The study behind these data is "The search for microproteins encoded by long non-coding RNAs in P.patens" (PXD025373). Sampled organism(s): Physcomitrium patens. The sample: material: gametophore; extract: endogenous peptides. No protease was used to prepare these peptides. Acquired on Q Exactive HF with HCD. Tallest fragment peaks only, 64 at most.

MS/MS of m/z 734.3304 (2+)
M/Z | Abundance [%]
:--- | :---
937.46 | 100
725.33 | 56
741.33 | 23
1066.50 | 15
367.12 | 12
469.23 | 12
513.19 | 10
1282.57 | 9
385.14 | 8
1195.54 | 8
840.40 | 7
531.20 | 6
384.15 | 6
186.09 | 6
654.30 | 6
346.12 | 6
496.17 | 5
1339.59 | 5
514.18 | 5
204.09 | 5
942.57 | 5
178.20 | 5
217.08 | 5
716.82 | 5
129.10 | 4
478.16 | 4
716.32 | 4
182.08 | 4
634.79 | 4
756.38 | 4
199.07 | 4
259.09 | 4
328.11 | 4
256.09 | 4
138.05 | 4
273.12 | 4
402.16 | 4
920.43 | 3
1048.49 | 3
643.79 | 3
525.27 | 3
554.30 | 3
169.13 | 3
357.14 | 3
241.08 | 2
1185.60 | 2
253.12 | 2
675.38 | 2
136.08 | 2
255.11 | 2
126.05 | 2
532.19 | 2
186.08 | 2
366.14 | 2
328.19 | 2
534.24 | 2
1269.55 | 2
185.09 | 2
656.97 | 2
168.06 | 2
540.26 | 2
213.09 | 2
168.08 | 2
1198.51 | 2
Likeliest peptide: QGSEEPVSNRMAY [98%]
Elemental formula: C60H94N18O23S; Calculated monoisotopic mass: 1466.6460 Da; Precursor error: +0.2 ppm; Intensity explained: 78%; Cleavages seen: 11 of 12; From protein: Rubredoxin-like domain-containing protein (LOC112279162, A9RGA3); Location: 96-108; Neutral mass: 1466.646 Da
Assigned peaks: Imm-Y at 136.08; b2-H2O+ at 168.08; y1+ at 182.08; b2+ at 186.09; internal SE-H2O at 199.07; internal SE at 217.08; internal EE-H2O at 241.08; y2+ at 253.12; b3-H2O+ at 255.11; b3-NH3+ at 256.09; internal EE at 259.09; b3+ at 273.12; internal SEE-H2O at 328.11; internal SEE at 346.12; b4-NH3+ at 385.14; b4+ at 402.16; y8++ at 469.23; b5-H2O+ at 513.19; b5-NH3+ at 514.18; b5+ at 531.20; b10-NH3++ at 534.24; y4+ at 540.26; internal PVSNR at 554.30; b12-H2O++ at 634.79; b12++ at 643.79; y5+ at 654.30; prec-H2O++ at 725.33; y6+ at 741.33; y7+ at 840.40; y8-NH3+ at 920.43; y8+ at 937.46; y9-H2O+ at 1048.49; y9+ at 1066.50; y10+ at 1195.54; b11-NH3+ at 1198.51; b12-NH3+ at 1269.55; y11+ at 1282.57; y12+ at 1339.59